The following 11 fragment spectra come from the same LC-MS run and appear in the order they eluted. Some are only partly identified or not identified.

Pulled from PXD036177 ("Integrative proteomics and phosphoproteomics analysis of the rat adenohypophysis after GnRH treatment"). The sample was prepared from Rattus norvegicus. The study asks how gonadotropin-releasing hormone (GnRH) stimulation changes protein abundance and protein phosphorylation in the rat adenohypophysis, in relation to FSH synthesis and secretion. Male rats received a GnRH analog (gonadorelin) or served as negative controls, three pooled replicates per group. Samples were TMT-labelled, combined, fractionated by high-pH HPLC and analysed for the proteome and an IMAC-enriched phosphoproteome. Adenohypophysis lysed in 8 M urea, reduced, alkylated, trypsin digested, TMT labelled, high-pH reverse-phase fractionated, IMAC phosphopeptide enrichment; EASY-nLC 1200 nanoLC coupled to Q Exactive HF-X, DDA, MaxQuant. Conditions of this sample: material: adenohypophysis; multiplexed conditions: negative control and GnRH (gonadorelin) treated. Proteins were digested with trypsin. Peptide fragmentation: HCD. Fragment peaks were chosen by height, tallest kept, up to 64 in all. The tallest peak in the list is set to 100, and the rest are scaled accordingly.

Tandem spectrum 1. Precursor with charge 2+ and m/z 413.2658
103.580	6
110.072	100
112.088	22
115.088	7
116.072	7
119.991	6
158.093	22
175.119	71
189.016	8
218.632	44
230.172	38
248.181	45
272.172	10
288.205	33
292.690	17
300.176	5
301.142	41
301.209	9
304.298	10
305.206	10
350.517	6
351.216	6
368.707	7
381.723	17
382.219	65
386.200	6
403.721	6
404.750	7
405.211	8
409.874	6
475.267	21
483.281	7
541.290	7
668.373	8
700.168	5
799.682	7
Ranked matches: not identified

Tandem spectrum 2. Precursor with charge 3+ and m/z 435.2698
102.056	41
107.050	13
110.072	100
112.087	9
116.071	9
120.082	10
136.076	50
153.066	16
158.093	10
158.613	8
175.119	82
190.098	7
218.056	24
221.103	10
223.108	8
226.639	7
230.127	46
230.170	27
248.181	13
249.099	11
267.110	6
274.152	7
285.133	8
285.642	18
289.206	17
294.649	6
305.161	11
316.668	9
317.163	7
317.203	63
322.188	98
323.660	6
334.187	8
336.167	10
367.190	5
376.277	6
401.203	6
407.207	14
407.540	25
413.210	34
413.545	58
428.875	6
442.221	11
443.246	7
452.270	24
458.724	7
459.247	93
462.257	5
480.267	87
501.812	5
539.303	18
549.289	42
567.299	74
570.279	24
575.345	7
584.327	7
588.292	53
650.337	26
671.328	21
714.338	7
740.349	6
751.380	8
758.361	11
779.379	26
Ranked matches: unidentified

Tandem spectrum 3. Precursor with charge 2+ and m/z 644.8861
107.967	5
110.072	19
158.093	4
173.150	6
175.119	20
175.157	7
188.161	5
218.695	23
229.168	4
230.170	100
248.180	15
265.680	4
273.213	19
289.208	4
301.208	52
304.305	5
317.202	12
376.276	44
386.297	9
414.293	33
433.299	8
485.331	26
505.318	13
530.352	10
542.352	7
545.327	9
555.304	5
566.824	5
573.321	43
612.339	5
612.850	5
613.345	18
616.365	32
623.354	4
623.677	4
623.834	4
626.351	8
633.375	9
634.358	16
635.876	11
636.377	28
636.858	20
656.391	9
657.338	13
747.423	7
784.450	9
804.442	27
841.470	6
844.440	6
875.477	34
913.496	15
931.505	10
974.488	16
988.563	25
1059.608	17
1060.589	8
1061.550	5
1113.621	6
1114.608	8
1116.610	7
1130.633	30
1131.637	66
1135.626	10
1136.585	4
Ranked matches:
- [TMT6plex]-ALQEQGGK[TMT6plex] (low)
Peak labels: [(376.276, "y1"), (433.299, "y2"), (747.423, "y5"), (875.477, "y6"), (988.563, "y7"), (301.208, "b1"), (414.293, "b2"), (542.352, "b3"), (913.496, "b7"), (273.213, "a1"), (386.297, "a2"), (635.876, "precursor-H2O^2"), (636.377, "precursor-NH3^2"), (230.170, "whole tag")]

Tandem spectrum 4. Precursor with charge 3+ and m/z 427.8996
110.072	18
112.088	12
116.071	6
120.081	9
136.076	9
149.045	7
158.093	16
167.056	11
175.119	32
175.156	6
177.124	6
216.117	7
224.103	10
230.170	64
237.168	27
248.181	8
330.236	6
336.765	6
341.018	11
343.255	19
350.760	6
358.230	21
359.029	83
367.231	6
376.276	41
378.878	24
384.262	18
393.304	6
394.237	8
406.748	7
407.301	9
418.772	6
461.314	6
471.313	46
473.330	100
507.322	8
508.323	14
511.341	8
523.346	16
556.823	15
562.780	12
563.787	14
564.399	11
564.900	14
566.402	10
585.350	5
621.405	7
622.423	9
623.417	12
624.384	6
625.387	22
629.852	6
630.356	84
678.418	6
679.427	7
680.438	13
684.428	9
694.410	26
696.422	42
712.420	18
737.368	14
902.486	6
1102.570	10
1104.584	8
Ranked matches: not identified

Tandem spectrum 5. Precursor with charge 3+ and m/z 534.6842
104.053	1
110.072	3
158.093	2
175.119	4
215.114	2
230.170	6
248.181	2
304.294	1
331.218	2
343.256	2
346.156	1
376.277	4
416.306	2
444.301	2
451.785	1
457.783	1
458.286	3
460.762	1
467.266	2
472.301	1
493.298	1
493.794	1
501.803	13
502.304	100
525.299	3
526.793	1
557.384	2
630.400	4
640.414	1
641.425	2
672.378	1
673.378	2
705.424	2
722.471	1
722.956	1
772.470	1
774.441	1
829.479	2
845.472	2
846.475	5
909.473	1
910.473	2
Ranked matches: no confident match

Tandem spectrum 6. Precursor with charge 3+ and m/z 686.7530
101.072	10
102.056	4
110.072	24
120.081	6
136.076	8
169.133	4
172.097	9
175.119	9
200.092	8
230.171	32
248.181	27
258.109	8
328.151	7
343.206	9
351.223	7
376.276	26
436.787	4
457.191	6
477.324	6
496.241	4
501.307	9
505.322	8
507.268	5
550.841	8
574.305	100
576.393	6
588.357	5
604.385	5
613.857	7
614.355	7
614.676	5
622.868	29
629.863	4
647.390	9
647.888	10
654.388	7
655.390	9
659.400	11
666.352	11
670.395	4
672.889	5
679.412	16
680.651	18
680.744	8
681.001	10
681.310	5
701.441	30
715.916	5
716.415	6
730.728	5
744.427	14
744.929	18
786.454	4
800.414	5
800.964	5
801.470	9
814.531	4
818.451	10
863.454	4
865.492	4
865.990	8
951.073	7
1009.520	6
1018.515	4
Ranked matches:
- [TMT6plex]-LINLDK[TMT6plex]DSIPDK[TMT6plex] (very low)
Peak labels: [(376.276, "y1"), (588.357, "y3"), (701.441, "y4"), (351.223, "y4^2"), (679.412, "b8^2"), (680.744, "precursor-H2O^3"), (230.171, "whole tag")]

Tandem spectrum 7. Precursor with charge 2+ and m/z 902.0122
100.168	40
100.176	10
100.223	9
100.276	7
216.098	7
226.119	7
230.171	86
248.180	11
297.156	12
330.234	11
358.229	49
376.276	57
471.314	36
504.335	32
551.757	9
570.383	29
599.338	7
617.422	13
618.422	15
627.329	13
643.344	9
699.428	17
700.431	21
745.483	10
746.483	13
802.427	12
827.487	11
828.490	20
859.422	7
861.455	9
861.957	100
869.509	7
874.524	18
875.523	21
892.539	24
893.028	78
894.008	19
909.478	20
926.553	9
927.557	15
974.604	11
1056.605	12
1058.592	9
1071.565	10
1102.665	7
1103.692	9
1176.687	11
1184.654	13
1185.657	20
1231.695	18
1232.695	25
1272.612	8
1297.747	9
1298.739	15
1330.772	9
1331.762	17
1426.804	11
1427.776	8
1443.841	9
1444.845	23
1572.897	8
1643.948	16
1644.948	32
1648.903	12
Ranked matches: no reliable match

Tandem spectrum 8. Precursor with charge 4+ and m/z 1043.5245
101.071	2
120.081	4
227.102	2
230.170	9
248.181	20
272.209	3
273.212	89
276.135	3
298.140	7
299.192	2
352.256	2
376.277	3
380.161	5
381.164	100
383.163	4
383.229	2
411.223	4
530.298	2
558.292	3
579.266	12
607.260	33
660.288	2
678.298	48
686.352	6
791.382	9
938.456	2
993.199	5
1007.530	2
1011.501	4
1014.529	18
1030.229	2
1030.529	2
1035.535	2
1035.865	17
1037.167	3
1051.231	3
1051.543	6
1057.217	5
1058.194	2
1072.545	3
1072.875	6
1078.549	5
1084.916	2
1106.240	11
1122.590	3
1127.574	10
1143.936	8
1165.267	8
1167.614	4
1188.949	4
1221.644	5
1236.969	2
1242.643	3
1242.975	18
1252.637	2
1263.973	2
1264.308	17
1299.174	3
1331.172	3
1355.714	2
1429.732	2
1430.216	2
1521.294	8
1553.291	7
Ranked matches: no confident match

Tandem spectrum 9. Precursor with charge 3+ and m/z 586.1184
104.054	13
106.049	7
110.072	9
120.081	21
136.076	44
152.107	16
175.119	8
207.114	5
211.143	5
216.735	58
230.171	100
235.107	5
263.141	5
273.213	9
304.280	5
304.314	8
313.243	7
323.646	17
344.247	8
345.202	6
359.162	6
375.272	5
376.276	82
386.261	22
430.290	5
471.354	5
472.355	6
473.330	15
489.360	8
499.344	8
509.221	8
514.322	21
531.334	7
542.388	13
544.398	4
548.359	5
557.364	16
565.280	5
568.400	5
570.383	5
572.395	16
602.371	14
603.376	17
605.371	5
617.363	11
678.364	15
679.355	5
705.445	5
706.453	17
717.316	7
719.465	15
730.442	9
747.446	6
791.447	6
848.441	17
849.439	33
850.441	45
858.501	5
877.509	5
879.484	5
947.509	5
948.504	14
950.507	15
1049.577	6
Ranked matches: unknown

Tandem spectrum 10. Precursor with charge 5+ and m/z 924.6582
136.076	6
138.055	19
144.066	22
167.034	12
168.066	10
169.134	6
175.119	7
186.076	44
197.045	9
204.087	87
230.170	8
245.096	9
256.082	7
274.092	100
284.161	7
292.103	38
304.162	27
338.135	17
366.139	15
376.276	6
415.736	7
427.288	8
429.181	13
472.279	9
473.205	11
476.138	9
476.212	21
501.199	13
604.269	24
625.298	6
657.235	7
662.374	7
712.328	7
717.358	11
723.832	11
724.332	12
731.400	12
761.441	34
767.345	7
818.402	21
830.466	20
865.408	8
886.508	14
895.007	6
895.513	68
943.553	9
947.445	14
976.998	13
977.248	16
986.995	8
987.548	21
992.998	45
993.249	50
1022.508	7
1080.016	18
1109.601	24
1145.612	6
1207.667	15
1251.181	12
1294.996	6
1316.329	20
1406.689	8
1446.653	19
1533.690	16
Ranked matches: none found

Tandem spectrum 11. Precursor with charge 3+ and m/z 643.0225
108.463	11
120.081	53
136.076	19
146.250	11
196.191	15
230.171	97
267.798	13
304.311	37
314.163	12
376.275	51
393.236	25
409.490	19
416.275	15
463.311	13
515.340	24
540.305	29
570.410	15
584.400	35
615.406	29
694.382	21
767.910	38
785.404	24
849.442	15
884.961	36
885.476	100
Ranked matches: no peptide assigned